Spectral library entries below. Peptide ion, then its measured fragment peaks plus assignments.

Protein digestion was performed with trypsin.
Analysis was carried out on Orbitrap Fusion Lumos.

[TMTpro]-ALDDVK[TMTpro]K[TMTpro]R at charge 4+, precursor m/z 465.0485
110.071 12
175.119 11 y1
221.129 1
226.819 12
230.170 10
233.187 1
305.215 9 tag ion
334.725 3
362.026 5
363.738 3
376.251 10 b1
379.935 4
380.269 35 y4³⁺
388.289 8
390.303 2
418.301 9
418.611 19 y5³⁺
489.335 12 b2
491.339 5
492.339 18
531.383 18
549.853 19
562.015 8
566.021 26
567.689 17
568.022 100
604.363 18 b3
617.362 2
618.869 2
634.396 2
663.911 2
667.394 2
684.927 3 y6²⁺
686.912 2
719.390 29 b4
765.458 14
767.956 25
771.966 13
773.970 82
787.966 23
816.522 2
818.455 2 b5
819.474 1
828.554 7
830.539 1
856.547 3
932.551 1
939.576 1
943.578 5
971.575 3
1299.741 2
1317.778 2
1356.750 4
1373.778 12
1385.789 5
1390.813 3
1391.813 23
1394.821 4
1401.770 5
1403.794 2
1413.799 2
1419.811 12
1422.811 3
1447.813 2
Reliability: confident

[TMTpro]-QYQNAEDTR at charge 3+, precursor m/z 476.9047
136.076 48 immonium Y
158.092 5 y1-NH3
175.118 6 y1
225.042 3
226.082 4
226.815 6
239.095 4
240.095 4
252.097 4
259.140 4 y2-NH3
276.166 65 y2
296.104 4
300.062 5
305.214 10 tag ion
322.241 9
336.135 2
369.120 1
370.121 4
374.167 2 y3-NH3
389.145 2
391.193 11 y3
404.275 1
405.278 13 a1
419.721 1
432.269 5
433.273 100 b1
455.240 2
502.226 4 y4-H2O
520.235 15 y4
551.314 3
568.341 8 a2
579.310 8 b2-NH3
591.273 15 y5
596.336 26 b2
601.257 1
613.362 4
633.853 1
670.279 2
688.289 11 y6-NH3
696.399 1 a3
705.316 26 y6
716.282 2
724.394 7 b3
745.368 1
792.475 2
799.321 6
816.348 8 y7-NH3
833.373 2 y7
838.439 1 b4
844.338 2
1156.041 1
Reliability: confident

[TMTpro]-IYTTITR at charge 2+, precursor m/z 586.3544
175.119 16 y1
222.784 1
226.815 15
226.831 11
230.170 7
232.176 2
251.158 2
259.140 6 y2-NH3
276.165 2 y2
305.214 7 tag ion
322.671 2
323.226 5
348.154 3
376.250 9
383.227 5
388.289 3
389.251 2 y3
390.304 5 a1
392.247 3
408.169 1
418.298 8 b1
451.320 3
454.245 2
461.241 1
473.306 4
499.290 2
506.298 2
558.393 4
564.338 6
564.398 2
569.300 2
577.347 4 precursor-H2O²⁺
581.363 5 b2
591.346 3 y5
664.399 3 b3-H2O
682.411 5 b3
739.430 2
741.814 2
754.409 10 y6
765.445 7 b4-H2O
783.456 12 b4
867.495 3
878.533 3 b5-H2O
896.536 2 b5
939.524 2
942.534 6
966.526 2
972.552 8
993.541 4
997.575 2
998.569 5
999.557 11
1010.564 28
1012.564 23
1014.576 13
1016.582 100
1044.578 6
Reliability: confident

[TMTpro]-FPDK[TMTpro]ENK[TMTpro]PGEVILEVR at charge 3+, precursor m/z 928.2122
175.119 13 y1
226.817 99
226.833 19
227.259 5
230.170 13
247.518 5
274.187 26 y2
305.214 10 tag ion
306.887 6
358.205 6
364.735 7 y6²⁺
432.188 6
452.283 32 b1
465.714 6
516.313 8 y4
629.399 8 y5
664.362 11 b3
728.468 6 y6
745.330 10
757.801 5
757.902 6
778.121 8
779.465 6 y11²⁺
837.152 12
886.533 17 b7²⁺
922.216 8 precursor-H2O³⁺
1011.582 35 y9
1060.138 40 y13²⁺
1156.137 7
1166.181 35 y15²⁺
1255.225 12 b14²⁺
1277.229 10
1306.250 11
1310.753 9
1311.254 33
1312.250 52
1314.257 100
1328.740 9
1698.857 10
1699.832 10
1758.298 7
1961.152 8
2177.237 8
2464.330 8
2840.139 6
Reliability: confident